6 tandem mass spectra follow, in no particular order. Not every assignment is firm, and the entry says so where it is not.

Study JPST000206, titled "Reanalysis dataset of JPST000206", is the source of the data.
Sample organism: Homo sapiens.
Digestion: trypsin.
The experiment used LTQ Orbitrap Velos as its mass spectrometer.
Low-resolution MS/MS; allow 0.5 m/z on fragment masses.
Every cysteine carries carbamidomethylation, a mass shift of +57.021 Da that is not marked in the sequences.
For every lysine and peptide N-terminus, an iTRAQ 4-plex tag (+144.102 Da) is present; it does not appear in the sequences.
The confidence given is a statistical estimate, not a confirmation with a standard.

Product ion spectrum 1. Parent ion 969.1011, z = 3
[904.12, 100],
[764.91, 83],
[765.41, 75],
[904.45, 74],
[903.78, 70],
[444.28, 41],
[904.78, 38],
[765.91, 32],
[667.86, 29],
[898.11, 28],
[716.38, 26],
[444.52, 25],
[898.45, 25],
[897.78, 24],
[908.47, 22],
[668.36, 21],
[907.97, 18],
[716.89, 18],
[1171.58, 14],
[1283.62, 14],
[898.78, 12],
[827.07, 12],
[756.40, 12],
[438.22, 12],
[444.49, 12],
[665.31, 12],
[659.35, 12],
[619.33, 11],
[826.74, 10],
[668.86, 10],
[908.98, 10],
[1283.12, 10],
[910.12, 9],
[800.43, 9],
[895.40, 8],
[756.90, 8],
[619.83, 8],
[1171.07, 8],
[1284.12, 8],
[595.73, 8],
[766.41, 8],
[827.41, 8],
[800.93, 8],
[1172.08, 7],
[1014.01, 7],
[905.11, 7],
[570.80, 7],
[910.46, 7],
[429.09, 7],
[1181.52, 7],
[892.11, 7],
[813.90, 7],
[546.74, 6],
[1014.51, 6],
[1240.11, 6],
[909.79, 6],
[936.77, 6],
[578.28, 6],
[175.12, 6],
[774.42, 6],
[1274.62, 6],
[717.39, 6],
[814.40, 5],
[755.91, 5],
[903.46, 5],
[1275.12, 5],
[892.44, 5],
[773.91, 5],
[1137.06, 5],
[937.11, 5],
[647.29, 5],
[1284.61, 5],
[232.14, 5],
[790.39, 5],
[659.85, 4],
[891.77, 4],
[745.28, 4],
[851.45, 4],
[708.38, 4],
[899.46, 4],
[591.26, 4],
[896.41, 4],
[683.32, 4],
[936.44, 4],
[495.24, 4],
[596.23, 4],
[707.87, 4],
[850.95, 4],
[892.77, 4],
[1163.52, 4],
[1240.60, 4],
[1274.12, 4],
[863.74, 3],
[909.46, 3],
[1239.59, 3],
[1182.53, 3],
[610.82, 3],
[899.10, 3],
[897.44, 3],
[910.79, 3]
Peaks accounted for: y20(3+) or y14-98(2+) at 764.91; y13(2+) at 765.41; y17-98(2+) at 907.97; y12(2+) at 716.89; y13-18(2+) at 756.40; b3-18 at 438.22; y11-98(2+) at 619.33; y15-98(2+) at 800.43; b8-98 at 895.40; b11-98 at 1181.52; y1 at 175.12; b1 at 232.14; y7-98 at 790.39; b11-98(2+) at 591.26; b8-98 iso1 at 896.41; b6-98 at 683.32; b4-18 at 495.24; y16-98(2+) at 850.95; b11-98 iso1 at 1182.53
Likeliest peptide: SHSGTS[Phospho]PDNTAPPPPPPRPQPSHS[Phospho]R
How sure: outside chance
Competing matches: SHSGTS[Phospho]PDNTAPPPPPPRPQPS[Phospho]HSR, outside chance; SHS[Phospho]GTSPDNTAPPPPPPRPQPSHS[Phospho]R, outside chance; SHS[Phospho]GTSPDNTAPPPPPPRPQPS[Phospho]HSR, outside chance
These differ only in where the modification sits.

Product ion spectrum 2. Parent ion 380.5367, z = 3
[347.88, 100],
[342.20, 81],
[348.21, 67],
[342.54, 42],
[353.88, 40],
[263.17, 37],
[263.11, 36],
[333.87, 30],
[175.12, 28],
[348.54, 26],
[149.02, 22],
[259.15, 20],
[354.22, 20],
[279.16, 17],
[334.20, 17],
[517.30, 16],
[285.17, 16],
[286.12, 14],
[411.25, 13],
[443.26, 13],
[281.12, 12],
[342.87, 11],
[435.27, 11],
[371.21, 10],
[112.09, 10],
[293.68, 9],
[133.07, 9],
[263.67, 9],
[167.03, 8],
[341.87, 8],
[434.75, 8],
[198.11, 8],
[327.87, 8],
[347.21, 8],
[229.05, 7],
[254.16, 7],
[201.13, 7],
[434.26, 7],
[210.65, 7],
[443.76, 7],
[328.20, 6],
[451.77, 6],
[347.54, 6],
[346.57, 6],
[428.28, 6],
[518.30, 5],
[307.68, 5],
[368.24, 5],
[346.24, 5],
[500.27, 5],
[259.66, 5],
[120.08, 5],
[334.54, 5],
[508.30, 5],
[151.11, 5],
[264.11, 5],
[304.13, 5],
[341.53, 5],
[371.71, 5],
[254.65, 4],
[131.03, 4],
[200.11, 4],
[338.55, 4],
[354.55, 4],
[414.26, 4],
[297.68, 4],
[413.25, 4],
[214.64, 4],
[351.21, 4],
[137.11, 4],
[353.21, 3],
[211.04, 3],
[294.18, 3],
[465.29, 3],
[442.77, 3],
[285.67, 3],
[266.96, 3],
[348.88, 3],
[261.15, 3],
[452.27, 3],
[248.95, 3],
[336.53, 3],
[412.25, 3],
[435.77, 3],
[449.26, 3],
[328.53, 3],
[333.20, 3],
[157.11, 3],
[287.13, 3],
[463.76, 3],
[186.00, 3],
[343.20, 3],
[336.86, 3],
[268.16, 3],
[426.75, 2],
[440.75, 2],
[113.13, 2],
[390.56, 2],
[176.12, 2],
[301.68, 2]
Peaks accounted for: precursor-98(3+) at 347.88; y2 at 342.20; y6(2+) or b5(2+) at 342.54; b5-18(2+) or y6-18(2+) at 333.87; y1 at 175.12; y5(2+) at 285.17; b6(2+) at 371.21
Likeliest peptide: VVIDLGGS[Phospho]R
How sure: outside chance

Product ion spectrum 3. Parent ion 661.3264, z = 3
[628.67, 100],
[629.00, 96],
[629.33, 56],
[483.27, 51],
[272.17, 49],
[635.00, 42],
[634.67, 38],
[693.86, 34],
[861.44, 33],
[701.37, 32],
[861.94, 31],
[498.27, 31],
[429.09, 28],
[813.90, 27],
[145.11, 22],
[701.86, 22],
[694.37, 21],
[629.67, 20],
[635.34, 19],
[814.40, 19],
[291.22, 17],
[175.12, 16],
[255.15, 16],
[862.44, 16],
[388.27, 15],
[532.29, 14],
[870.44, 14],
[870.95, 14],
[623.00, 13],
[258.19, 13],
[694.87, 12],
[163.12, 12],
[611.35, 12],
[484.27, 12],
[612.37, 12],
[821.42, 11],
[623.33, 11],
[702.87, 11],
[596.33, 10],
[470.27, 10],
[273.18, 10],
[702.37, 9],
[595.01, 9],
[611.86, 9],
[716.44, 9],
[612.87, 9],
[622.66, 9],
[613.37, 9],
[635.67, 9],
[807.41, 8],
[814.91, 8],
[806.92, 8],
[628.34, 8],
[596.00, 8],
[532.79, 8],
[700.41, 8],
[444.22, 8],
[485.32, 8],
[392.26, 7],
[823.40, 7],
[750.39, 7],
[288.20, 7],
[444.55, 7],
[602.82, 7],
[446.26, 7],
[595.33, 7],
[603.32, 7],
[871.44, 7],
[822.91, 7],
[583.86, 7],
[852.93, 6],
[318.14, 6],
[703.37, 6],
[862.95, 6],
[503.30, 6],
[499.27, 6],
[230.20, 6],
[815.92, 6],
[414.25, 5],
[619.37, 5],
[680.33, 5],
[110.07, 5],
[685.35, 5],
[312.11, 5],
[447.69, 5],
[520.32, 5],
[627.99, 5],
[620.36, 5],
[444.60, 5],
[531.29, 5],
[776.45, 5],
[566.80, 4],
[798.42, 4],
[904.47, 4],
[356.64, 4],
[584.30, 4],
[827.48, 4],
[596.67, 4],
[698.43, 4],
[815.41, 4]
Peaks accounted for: b11(2+) at 813.90; y9(2+) at 694.37; y1 at 175.12; y2-98 at 258.19; y4-18 or b8-18(2+) at 611.35; y11(2+) at 807.41; b5-98 or b9-98(2+) at 628.34; b4 at 595.33; b1 at 312.11; y4-98 at 531.29; b12(2+) at 904.47
Likeliest peptide: S[Phospho]GLLMKLQNLCT[Phospho]R
How sure: outside chance

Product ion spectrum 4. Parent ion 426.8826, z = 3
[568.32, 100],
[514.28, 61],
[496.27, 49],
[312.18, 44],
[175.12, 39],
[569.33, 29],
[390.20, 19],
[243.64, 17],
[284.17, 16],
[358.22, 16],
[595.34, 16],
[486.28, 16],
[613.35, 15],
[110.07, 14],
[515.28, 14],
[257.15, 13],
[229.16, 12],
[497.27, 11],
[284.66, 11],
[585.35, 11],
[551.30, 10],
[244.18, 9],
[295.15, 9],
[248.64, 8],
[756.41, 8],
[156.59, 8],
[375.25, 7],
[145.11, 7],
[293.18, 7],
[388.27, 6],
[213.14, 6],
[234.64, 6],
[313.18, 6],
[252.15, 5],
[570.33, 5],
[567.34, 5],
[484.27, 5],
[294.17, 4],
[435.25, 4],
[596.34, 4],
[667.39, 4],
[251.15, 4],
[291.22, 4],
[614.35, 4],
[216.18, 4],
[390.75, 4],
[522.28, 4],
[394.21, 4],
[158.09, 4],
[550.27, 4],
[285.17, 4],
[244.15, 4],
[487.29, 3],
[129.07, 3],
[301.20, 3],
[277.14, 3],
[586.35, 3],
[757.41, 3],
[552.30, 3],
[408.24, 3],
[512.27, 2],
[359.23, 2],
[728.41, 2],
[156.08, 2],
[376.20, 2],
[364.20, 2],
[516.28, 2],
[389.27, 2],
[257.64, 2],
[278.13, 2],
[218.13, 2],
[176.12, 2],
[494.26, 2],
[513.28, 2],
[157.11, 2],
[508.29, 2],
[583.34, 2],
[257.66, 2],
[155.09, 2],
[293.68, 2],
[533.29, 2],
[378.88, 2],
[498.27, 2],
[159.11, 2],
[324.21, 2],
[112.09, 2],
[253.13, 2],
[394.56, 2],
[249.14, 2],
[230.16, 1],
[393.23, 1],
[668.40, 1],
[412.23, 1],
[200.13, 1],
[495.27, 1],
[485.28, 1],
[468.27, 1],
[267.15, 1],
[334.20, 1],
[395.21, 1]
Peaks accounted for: y2 at 312.18; y1 at 175.12; y4(2+) at 243.64; y4 at 486.28; immonium H at 110.07; y2-17 at 295.15; y4 iso1 at 487.29
Likeliest peptide: SLAPIS[Phospho]SSHR
How sure: uncertain
Competing matches: S[Phospho]LAPISSSHR, outside chance; AQPATPGLGS[Phospho]R, outside chance

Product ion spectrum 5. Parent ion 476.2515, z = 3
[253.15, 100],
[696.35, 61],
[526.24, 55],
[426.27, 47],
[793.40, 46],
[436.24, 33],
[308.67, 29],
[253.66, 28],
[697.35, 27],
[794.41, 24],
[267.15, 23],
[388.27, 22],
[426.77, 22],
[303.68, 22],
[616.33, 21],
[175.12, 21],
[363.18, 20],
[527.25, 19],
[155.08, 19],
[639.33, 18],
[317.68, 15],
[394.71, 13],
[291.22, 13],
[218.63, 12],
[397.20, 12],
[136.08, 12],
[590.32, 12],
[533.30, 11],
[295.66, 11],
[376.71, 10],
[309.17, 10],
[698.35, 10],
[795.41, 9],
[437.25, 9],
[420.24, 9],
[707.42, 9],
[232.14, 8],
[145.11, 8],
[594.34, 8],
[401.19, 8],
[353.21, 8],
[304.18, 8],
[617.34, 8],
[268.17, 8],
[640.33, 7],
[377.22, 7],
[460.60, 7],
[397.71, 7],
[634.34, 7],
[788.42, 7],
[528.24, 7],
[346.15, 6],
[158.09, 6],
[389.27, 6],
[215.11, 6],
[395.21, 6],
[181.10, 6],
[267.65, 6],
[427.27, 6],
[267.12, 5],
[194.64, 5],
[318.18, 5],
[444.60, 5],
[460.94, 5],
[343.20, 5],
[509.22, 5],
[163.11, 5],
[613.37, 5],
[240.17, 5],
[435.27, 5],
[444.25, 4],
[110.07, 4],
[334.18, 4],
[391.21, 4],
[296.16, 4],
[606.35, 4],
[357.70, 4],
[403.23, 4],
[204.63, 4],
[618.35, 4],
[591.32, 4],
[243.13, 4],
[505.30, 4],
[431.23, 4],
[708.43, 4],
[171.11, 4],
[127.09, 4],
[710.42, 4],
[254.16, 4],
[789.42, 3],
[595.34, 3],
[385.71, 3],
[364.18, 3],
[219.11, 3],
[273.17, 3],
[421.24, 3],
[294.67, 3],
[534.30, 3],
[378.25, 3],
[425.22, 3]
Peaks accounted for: y8(2+) or b8(2+) at 526.24; y6(2+) at 388.27; y1 at 175.12; b5-18(2+) at 317.68; immonium Y at 136.08; b1 at 232.14; y3 at 377.22
Likeliest peptide: SGSYLIRESDR
How sure: outside chance

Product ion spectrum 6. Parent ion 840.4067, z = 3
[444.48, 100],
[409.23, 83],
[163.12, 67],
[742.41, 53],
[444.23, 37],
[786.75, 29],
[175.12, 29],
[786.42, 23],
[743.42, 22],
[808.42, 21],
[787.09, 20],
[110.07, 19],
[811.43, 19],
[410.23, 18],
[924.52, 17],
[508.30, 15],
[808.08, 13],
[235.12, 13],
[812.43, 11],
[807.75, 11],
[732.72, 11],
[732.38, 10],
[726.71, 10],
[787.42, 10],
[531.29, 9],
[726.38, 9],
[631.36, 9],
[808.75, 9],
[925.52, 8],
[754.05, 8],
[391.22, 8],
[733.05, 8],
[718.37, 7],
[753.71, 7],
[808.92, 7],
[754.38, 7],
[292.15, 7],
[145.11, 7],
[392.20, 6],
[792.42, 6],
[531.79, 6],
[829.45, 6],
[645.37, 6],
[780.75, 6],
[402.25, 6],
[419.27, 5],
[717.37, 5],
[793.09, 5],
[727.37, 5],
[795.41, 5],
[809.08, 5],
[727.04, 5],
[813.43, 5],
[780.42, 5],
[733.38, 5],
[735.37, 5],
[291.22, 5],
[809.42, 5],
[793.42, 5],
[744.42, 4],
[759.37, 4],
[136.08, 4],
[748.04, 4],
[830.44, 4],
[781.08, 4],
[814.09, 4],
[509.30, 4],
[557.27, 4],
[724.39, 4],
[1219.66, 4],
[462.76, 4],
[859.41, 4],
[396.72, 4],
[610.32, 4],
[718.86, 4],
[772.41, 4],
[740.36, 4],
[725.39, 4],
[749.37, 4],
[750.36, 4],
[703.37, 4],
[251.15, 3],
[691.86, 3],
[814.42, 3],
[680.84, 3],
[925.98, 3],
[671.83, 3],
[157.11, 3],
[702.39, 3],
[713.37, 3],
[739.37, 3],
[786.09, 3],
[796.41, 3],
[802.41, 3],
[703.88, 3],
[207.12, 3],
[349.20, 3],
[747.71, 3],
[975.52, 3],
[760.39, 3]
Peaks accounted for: no assignments
Likeliest peptide: none found